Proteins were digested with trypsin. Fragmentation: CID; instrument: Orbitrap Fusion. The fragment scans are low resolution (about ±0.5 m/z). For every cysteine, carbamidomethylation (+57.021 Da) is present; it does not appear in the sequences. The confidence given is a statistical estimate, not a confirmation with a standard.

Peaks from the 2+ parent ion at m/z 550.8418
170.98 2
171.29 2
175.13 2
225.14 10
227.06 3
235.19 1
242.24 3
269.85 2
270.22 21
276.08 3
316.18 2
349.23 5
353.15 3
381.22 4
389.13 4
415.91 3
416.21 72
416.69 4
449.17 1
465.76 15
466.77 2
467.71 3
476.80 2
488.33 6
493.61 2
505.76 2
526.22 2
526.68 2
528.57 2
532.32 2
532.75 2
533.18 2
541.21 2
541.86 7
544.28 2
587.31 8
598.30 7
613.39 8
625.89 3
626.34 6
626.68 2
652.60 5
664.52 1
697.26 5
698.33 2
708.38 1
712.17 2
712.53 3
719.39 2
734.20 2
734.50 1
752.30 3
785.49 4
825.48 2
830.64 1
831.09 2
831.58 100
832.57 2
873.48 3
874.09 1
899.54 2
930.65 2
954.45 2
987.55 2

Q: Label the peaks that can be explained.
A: 175.13 -> y1 +R; 276.08 -> y2 +T; 389.13 -> y3 +I; 488.33 -> y4 +V; 587.31 -> y5 +V; 831.58 -> y7 +PF; 416.21 -> y7^2; 465.76 -> y8^2 +V; 270.22 -> b3 +LGV; 613.39 -> b6 +PFV; 712.53 -> b7 +V; 825.48 -> b8 +I; 349.23 -> b4-18; 242.24 -> a3; 541.86 -> precursor-18^2; 832.57 -> y7 13C

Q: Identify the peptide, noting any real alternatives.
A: LGVPFVVITR (confidence 99%)